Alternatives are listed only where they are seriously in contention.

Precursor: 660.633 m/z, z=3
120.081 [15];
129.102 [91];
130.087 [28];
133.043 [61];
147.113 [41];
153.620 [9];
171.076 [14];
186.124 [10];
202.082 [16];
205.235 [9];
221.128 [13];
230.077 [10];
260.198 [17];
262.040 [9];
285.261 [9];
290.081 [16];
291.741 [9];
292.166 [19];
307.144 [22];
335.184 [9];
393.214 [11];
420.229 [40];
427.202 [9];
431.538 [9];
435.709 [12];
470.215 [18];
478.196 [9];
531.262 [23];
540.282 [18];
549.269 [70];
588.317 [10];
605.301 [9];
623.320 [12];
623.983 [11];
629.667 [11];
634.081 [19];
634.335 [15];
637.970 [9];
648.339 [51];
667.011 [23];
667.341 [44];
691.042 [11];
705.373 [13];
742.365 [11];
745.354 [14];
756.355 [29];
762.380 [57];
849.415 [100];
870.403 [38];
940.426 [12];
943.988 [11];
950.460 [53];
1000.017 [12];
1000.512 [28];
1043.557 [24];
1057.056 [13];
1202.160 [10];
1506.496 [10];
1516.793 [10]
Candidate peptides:
  KYTFTDNC(+57.02)TSNVEC(+57.02)IK - 99%
PTMs: carbamidomethylation on C8 and carbamidomethylation on C14
Matched intensity: 65%
Cleavages seen: 13 of 15
Source protein: E3 ubiquitin-protein ligase (LOC113494342, A0A7E5VJS4)
Protein positions: 284-299
Organism: Trichoplusia ni
Observed mass: 1978.877 Da
Order not fixed by the main ion series: K1-Y2, T5-D6
Peak identities: 147.11 [y_1], 260.20 [y_2], 420.23 [y_3], 549.27 [y_4], 648.34 [y_5], 762.38 [y_6], 849.42 [y_7], 950.46 [y_8], 292.17 [b_2], 393.21 [b_3], 540.28 [b_4], 756.36 [b_6], 870.40 [b_7], 435.71 [b_7^2], 129.10 [y_1-H2O], 130.09 [y_1-NH3], 531.26 [y_4-H2O], 745.35 [y_6-NH3], 623.32 [b_5-H2O], 202.08 [SN internal], 230.08 [DN internal], 290.08 [EC(+57.02) internal], 478.20 [FTDN internal], 120.08 [imm F], 133.04 [imm C(cam)]

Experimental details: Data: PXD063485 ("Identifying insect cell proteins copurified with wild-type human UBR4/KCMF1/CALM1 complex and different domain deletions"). The material is from Trichoplusia ni. Sample details: strain: High Five cells; material: purified recombinant human UBR4/KCMF1/CALM1 complex with copurified insect proteins; extract: HisTrap affinity and size-exclusion purification. The proteins were cleaved with trypsin. Instrument = Orbitrap Exploris 480; fragmentation = HCD.